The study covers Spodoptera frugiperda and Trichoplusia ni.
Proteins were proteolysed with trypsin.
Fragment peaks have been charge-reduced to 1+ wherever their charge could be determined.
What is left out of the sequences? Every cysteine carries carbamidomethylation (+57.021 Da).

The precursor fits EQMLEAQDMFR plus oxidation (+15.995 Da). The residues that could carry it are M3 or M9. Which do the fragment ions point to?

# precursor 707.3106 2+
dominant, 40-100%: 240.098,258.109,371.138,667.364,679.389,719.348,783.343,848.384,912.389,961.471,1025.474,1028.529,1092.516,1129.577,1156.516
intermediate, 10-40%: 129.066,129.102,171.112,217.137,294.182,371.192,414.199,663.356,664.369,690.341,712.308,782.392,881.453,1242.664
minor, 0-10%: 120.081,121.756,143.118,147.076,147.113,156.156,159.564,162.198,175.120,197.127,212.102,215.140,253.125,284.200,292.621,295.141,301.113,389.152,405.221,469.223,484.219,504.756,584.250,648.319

Supporting ion data: y6 at 783.343, y7 at 912.389 and y8 at 1025.474. Fit: M9, not M3. M9 is the modified position, so the peptide reads EQMLEAQDM(ox)FR.

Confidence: near certain
Peak labels: {"y1 +R": 175.12, "y3 +M(ox)F": 469.22, "y4 +D": 584.25, "y5 +Q": 712.31, "y6 +A": 783.34, "y7 +E": 912.39, "y8 +L": 1025.47, "y9 +M": 1156.52, "b2 +EQ": 258.11, "b3 +M": 389.15, "y6-CH4SO": 719.35, "y8-CH4SO": 961.47, "y9-CH4SO": 1092.52, "b2-H2O": 240.10, "b3-H2O": 371.14, "b4-H2O": 484.22, "imm. F": 120.08}